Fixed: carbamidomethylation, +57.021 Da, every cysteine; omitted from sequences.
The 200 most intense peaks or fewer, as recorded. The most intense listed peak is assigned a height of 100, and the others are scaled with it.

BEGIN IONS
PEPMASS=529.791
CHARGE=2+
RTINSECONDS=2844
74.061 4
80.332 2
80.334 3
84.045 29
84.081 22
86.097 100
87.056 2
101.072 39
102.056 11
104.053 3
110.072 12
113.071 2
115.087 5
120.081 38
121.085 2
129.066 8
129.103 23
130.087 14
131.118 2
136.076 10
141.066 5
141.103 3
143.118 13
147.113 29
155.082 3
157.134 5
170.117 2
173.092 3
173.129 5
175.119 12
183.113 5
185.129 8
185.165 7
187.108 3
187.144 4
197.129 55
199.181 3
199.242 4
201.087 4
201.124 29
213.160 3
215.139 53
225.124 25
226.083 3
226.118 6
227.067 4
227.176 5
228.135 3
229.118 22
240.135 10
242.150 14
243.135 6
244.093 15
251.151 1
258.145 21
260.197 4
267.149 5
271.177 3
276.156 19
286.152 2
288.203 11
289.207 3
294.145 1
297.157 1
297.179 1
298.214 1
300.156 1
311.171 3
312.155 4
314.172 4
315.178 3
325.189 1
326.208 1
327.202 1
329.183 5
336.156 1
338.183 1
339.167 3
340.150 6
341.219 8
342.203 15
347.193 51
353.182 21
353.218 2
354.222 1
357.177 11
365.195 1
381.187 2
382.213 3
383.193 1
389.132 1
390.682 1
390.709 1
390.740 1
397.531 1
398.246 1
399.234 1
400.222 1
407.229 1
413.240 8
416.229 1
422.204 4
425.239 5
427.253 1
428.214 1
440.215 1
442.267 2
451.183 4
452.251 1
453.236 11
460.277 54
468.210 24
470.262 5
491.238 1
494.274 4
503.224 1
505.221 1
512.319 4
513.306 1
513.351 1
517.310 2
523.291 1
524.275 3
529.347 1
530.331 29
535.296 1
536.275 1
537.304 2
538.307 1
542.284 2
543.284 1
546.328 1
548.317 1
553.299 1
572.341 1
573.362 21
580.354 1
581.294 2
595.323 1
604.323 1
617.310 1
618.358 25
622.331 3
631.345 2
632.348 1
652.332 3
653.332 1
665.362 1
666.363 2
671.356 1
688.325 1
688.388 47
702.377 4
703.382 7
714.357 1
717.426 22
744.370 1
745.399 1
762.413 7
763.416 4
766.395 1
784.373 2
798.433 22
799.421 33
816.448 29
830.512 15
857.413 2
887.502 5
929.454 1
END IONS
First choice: ELQDILAEK (confidence 99%)
Modifications: none; Monoisotopic mass: 1057.5655 Da; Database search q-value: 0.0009; Source protein: Nucleic acid-binding protein (FUT82_13300, A0A0B7GRU6); Neutral mass: 1057.567 Da
Ions assigned:
147.113 y1
276.156 y2
347.193 y3
460.277 y4
573.362 y5
688.388 y6
816.448 y7
243.135 b2
129.103 y1-H2O
130.087 y1-NH3
258.145 y2-H2O
329.183 y3-H2O
442.267 y4-H2O
671.356 y6-NH3
798.433 y7-H2O
799.421 y7-NH3
225.124 b2-H2O
353.182 b3-H2O
468.210 b4-H2O
581.294 b5-H2O
766.395 b7-NH3
102.056 a1
215.139 a2
157.134 int LA-CO
173.092 int AE-CO
185.129 int LA
199.181 int IL-CO
201.087 int AE
227.176 int IL
242.150 int LQ
244.093 int QD
298.214 int ILA
314.172 int LAE
357.177 int LQD
413.240 int DILA
427.253 int ILAE
470.262 int LQDI
84.045 immonium E-H2O
84.081 immonium K-NH3
86.097 immonium L/I
101.072 immonium Q
Probably co-isolated: DILVTTIQR, charge 2, m/z 529.81; its peaks: y1 175.119, b2 229.118, b3 342.203, y4 517.310, y5 618.358, y6 717.426, y7 830.512

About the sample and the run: Sample details: organism: Treponema phagedenis; material: cell pellet. Digestion of the proteins employed trypsin. Measured on Q Exactive.